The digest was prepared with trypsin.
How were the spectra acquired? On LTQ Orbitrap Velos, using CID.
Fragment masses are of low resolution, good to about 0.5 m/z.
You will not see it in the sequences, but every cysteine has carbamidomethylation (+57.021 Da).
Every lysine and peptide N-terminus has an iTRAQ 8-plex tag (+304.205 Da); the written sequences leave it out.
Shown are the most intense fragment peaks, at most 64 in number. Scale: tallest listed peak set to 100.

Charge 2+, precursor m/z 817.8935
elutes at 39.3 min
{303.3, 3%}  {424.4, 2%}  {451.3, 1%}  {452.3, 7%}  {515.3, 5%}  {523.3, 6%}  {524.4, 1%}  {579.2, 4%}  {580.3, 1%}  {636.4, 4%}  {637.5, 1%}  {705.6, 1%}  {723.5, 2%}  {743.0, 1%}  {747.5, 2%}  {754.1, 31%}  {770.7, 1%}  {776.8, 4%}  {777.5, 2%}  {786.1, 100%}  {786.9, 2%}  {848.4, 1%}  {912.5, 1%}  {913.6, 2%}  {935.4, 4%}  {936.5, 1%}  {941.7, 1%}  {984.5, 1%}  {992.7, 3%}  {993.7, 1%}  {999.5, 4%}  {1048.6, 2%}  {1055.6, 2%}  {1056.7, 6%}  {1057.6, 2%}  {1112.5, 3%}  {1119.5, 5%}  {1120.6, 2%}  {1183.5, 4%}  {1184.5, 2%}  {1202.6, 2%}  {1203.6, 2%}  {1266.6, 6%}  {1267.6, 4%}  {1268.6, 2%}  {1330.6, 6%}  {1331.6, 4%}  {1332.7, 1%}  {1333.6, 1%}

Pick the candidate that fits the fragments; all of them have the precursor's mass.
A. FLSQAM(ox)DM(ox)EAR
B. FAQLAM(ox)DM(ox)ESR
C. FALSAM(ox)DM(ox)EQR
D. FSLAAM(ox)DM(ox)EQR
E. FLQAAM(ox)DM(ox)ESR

C. Matched b and y ion counts: 3 for A, 5 for B, 14 for C, 10 for D and 2 for E.

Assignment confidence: near certain, 99%
Peak annotations: 303.3 y2; 424.4 a1; 452.3 b1; 523.3 b2; 524.4 b2 iso1; 579.2 y4; 580.3 y4 iso1; 636.4 b3; 637.5 b3 iso1; 723.5 b4; 777.5 b5-NH3; 913.6 a6; 999.5 y8; 1056.7 b7; 1057.6 b7 iso1; 1112.5 y9; 1183.5 y10; 1184.5 y10 iso1